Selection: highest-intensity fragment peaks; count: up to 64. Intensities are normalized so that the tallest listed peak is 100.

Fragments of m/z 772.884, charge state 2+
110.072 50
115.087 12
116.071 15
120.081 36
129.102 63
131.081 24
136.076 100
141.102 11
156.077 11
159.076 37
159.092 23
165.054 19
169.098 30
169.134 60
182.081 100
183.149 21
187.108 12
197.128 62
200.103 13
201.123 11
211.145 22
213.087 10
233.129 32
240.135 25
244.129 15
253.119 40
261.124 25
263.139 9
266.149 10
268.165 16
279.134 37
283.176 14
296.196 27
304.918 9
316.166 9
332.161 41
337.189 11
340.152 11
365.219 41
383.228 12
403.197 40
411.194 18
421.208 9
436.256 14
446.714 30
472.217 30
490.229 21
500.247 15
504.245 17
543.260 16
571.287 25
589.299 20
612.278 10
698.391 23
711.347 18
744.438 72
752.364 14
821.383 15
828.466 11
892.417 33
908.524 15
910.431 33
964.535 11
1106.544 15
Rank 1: PYAASVYSAPVVSAY
P(correct): 0.99
Mods: none
Chemical formula: C73H105N15O22
Theoretical neutral mass: 1543.7559 Da
Intensity explained: 40%
Backbone bonds with an ion: 11 of 14
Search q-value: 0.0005
Protein match: Uncharacterized protein (HERILL_LOCUS4050, A0A7R8UHV2)
Order not fixed by the main ion series: P1-Y2, S8-A9, P10-V11
Ions assigned: 182.081 (y1) | 253.119 (y2) | 340.152 (y3) | 261.124 (b2) | 332.161 (b3) | 403.197 (b4) | 490.229 (b5) | 589.299 (b6) | 752.364 (b7) | 910.431 (b9) | 1106.544 (b11) | 421.208 (y4-H2O) | 472.217 (b5-H2O) | 571.287 (b6-H2O) | 821.383 (b8-H2O) | 892.417 (b9-H2O) | 233.129 (a2) | 268.165 (internal APV) | 296.196 (internal PVV) | 383.228 (internal PVVS) | 136.076 (imm. Y)

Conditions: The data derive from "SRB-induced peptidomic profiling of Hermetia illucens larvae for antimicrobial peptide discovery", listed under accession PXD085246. Sample species: Hermetia illucens. There was no protease digestion in this experiment. Mass spectrometer: Q Exactive HF-X. Fragmentation method: HCD.